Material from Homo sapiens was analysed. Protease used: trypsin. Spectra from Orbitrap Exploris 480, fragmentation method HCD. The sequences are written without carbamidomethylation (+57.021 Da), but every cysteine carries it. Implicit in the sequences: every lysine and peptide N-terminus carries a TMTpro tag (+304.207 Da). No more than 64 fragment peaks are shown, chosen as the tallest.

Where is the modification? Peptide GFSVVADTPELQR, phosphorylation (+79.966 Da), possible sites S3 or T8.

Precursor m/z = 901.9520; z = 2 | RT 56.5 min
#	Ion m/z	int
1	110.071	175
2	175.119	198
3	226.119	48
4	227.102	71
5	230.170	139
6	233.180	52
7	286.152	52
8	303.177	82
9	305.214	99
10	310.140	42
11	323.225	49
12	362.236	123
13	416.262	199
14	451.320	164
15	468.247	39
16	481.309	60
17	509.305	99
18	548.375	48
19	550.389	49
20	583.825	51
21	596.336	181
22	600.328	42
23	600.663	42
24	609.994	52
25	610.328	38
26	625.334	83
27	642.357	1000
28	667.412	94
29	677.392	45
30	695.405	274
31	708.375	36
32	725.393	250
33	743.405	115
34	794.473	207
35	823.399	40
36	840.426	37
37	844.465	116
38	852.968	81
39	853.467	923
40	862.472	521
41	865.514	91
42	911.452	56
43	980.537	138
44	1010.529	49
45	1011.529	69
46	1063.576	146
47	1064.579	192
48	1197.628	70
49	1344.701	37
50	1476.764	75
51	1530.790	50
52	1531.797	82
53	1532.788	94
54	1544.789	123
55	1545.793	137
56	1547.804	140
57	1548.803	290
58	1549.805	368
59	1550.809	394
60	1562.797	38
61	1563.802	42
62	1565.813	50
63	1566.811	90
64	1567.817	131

b3+ at 596.336, b4+ at 695.405 and b5+ at 794.473 will fit T8 but will not fit S3. The site turns out to be T8: GFSVVADT(+79.97)PELQR.

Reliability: 99%
Fragment ions:
175.12	y1+
286.15	y2-NH3+
303.18	y2+
305.21	whole tag
362.24	b1+
416.26	y3+
468.25	internal-PELQ
481.31	a2+
509.31	b2+
596.34	b3+
625.33	y5-NH3+
642.36	y5+
667.41	a4+
677.39	b4-H2O+
695.41	b4+
725.39	y6-H3PO4+
794.47	b5+
840.43	y7-H3PO4+
852.97	parent-H3PO4++
865.51	b6+
911.45	y8-H3PO4+
980.54	b7+
1010.53	y9-H3PO4+
1063.58	b8-H3PO4+
1064.58	b8-H3PO4+ isotope